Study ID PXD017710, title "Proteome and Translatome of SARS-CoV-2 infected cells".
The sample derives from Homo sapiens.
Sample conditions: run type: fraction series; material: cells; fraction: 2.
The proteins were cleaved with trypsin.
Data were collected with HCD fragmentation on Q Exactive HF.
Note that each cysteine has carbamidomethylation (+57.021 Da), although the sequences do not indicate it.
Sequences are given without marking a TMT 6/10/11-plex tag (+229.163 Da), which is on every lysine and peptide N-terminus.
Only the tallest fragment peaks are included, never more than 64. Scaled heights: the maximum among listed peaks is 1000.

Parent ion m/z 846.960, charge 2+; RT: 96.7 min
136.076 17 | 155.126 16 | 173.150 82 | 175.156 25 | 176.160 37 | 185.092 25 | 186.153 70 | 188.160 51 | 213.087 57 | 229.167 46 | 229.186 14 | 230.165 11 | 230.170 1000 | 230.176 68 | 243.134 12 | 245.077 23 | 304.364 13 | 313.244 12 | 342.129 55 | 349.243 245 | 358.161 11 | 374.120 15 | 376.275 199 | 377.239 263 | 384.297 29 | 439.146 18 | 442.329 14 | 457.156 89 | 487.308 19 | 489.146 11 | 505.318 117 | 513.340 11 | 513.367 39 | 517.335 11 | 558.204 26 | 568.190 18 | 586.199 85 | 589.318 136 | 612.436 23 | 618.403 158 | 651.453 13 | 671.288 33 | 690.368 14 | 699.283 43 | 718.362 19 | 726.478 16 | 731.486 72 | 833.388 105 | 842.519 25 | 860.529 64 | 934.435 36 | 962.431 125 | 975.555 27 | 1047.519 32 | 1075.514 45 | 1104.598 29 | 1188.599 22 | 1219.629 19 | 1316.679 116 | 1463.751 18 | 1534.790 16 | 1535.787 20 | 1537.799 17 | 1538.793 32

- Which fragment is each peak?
  376.275 → y1 +K
505.318 → y2 +E
618.403 → y3 +L
731.486 → y4 +I
860.529 → y5 +E
975.555 → y6 +D
1104.598 → y7 +E
1219.629 → y8 +D
1316.679 → y9 +P
377.239 → b1 +F
589.318 → b3 +PD
718.362 → b4 +E
833.388 → b5 +D
962.431 → b6 +E
1075.514 → b7 +I
1188.599 → b8 +L
487.308 → y2-H2O
842.519 → y5-H2O
349.243 → a1
690.368 → a4
934.435 → a6
1047.519 → a7
185.092 → internal-PD-CO
213.087 → internal-PD
243.134 → internal-EI
245.077 → internal-DE
342.129 → internal-PDE
358.161 → internal-DEI
374.120 → internal-EDE
457.156 → internal-PDED
489.146 → internal-DEDE
586.199 → internal-PDEDE
699.283 → internal-PDEDEI
230.170 → cleaved tag

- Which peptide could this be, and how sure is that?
    FPDEDEILEK (prob. 99%)